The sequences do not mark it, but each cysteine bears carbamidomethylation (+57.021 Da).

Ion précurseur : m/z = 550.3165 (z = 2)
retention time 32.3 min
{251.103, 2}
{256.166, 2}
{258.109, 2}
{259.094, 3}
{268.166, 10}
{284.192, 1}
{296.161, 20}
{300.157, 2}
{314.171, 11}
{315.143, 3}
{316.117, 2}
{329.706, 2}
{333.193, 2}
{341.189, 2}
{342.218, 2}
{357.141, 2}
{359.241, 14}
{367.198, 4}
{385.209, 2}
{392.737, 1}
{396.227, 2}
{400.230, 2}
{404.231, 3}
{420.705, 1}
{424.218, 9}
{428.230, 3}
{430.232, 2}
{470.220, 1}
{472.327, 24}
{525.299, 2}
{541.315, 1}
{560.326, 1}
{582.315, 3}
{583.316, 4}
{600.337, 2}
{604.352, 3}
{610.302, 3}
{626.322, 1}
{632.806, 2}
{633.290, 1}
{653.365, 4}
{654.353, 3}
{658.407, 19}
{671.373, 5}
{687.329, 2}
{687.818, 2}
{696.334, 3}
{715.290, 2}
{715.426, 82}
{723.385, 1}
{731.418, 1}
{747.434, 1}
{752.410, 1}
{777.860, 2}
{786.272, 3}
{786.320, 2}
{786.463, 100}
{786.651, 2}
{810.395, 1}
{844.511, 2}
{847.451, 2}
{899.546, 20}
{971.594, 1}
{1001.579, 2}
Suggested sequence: EAIAGWLLAR
P(correct): 99%
Modified residues: none
Calculated mass: 1098.6186 Da
Share of listed intensity explained: 76%
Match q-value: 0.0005
Protein match: exoribonuclease II (MXAN_0024, Q1DGB6)
Location: 385-394
Neutral mass: 1098.618 Da
Order taken from the database: E1-A2, L8-R10
Annotated peaks: 256.166: int(AIA) | 296.161: b3-H2O | 314.171: b3 | 315.143: int(AGW) | 329.706: y5^2 | 342.218: y3-NH3 | 359.241: y3 | 367.198: b4-H2O | 385.209: b4 | 424.218: b5-H2O | 428.230: int(IAGW) | 472.327: y4 | 541.315: precursor-H2O^2 | 610.302: b6-H2O | 658.407: y5 | 715.426: y6 | 723.385: b7-H2O | 786.463: y7 | 899.546: y8

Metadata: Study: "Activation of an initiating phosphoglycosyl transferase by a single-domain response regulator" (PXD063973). The sample derives from Myxococcus xanthus DK 1622. The sample: strain: DK1622 background; material: cells. Proteolysis was carried out with trypsin. MS instrument: Orbitrap Exploris 480 | fragmentation: HCD.